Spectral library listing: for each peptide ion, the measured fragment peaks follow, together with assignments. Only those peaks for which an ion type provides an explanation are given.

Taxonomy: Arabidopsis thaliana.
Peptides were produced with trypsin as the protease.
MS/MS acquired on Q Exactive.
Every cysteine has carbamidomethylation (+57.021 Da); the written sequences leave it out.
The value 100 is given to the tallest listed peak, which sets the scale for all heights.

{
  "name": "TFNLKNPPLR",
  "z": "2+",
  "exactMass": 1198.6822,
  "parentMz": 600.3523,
  "peakList": {"476.289": [45, "y8^2"], "482.303": [95, "y4"], "596.351": [100, "y5"], "724.450": [87, "y6"], "837.533": [46, "y7"], "951.575": [53, "y8"]}
}
Estimated confidence: 99%